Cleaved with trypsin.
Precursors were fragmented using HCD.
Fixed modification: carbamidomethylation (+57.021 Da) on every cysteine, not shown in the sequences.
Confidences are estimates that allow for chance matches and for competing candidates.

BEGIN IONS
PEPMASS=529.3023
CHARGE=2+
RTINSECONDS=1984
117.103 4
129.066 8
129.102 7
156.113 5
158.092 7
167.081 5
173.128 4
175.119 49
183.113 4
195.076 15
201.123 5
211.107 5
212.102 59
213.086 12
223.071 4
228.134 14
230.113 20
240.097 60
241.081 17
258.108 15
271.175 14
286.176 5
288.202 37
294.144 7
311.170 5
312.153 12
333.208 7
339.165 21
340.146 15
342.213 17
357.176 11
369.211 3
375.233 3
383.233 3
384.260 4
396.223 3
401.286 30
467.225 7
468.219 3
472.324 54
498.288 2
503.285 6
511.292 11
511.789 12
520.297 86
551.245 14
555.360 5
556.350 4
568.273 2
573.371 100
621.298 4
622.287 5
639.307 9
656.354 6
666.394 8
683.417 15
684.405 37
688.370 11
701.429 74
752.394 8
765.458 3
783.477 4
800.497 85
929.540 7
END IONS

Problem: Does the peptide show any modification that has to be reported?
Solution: Negative.

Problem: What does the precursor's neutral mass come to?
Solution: Subtract 1.00728 from the m/z and multiply the result by 2: 1056.590 Da.

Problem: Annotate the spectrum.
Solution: 573.371 -> y5 | 520.297 -> prec-H2O++ | 800.497 -> y7 | 701.429 -> y6 | 240.097 -> b2-H2O | 472.324 -> y4 | 175.119 -> y1 | 288.202 -> y2 | 684.405 -> y6-NH3 | 401.286 -> y3 | 339.165 -> b3-H2O | 230.113 -> a2 | 241.081 -> b2-NH3 | 342.213 -> y6-H2O++ | 258.108 -> b2 | 340.146 -> b3-NH3 | 683.417 -> y6-H2O | 271.175 -> y2-NH3 | 228.134 -> int(VQ) | 357.176 -> b3 | 639.307 -> b6-H2O | 752.394 -> b7-H2O | 929.540 -> y8 | 467.225 -> b4-H2O | 158.092 -> y1-NH3 | 555.360 -> y5-H2O | 286.176 -> int(TAI) | 384.260 -> y3-NH3 | 783.477 -> y7-NH3 | 568.273 -> b5-H2O

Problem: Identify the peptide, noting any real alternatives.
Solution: QEVQTAILR [99%]